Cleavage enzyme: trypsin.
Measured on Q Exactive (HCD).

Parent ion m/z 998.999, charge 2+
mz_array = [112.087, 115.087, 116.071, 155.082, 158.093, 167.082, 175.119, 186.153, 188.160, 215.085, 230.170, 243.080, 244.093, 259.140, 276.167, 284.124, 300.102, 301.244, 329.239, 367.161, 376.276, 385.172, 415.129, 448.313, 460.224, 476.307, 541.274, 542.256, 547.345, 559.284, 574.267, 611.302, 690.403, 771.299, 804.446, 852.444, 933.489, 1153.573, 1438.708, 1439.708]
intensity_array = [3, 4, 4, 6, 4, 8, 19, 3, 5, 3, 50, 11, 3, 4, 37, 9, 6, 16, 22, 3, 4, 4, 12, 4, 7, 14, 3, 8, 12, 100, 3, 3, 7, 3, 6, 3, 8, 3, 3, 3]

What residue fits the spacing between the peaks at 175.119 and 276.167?
For a gap of 101.048, the match is threonine (T), with residue mass 101.048.

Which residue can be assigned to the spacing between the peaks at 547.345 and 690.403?
The residue matching the gap of 143.058 is glutamate (E) with methylation, residue mass 143.058.

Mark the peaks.
  112.087 immonium R-NH3
  155.082 PG internal
  158.093 y1-NH3
  175.119 y1
  230.170 tag ion
  244.093 NE internal
  259.140 y2-NH3
  276.167 y2
  284.124 PGE internal
  301.244 a1
  329.239 b1
  385.172 PGET internal
  448.313 a2
  476.307 b2
  541.274 y5-H2O
  542.256 y5-NH3
  547.345 b3
  559.284 y5
  690.403 b4
  804.446 b5
  933.489 b6
  1153.573 b8
  1438.708 b11
  1439.708 b11 M+1

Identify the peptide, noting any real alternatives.
[TMT6plex]-VFAE[Methyl]NEYGIGDPGETR (90%)

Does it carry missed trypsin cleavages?
Zero missed sites.

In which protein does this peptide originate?
Titin (Ttn, A2ASS6), residues 21649 to 21664.

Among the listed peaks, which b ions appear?
b1, b2, b3, b4, b5, b6, b8 and b11.

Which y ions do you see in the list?
y1, y2 and y5.